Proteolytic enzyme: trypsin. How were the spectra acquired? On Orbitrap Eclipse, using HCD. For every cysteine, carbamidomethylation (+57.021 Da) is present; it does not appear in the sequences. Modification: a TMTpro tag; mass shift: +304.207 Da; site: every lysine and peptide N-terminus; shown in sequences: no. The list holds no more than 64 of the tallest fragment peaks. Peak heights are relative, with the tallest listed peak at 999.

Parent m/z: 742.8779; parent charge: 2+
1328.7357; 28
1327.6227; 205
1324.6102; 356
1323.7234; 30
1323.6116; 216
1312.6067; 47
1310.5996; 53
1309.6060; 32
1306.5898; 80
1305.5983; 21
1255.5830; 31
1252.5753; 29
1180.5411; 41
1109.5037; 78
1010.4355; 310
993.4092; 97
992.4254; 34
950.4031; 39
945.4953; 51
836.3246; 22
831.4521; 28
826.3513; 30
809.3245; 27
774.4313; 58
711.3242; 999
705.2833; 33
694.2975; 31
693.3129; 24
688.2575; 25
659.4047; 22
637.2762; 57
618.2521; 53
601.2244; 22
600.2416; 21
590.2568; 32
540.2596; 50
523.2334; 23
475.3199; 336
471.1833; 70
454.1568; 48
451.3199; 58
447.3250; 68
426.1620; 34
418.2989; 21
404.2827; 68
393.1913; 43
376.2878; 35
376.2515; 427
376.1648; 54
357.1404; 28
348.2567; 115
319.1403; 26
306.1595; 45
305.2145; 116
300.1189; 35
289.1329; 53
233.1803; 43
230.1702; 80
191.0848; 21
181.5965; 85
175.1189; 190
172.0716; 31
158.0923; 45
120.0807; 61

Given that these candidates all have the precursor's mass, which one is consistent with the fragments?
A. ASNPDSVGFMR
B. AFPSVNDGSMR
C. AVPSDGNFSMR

C, AVPSDGNFSMR. Number of matched b and y ions: 4 for A, 5 for B and 14 for C.

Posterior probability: 99%
Explained peaks:
| m/z | ion |
|---|---|
| 711.3242 | y6+ |
| 376.2515 | b1+ |
| 475.3199 | b2+ |
| 1010.4355 | y9+ |
| 175.1189 | y1+ |
| 305.2145 | tag ion |
| 348.2567 | a1+ |
| 993.4092 | y9-NH3+ |
| 1109.5037 | y10+ |
| 471.1833 | internal-PSDGN |
| 447.3250 | a2+ |
| 120.0807 | immonium F |
| 774.4313 | b5+ |
| 637.2762 | y5-NH3+ |
| 376.1648 | y3-NH3+ |
| 618.2521 | internal-PSDGNF |
| 289.1329 | y2-NH3+ |
| 945.4953 | b7+ |
| 540.2596 | y4+ |
| 306.1595 | y2+ |
| 158.0923 | y1-NH3+ |
| 393.1913 | y3+ |
| 300.1189 | internal-PSD |
| 992.4254 | y9-H2O+ |
| 694.2975 | y6-NH3+ |
| 172.0716 | internal-GN |
| 826.3513 | y7+ |
| 831.4521 | b6+ |
| 357.1404 | internal-PSDG |
| 809.3245 | y7-NH3+ |
| 319.1403 | y5-NH3++ |
| 693.3129 | y6-H2O+ |
| 523.2334 | y4-NH3+ |
| 659.4047 | b4+ |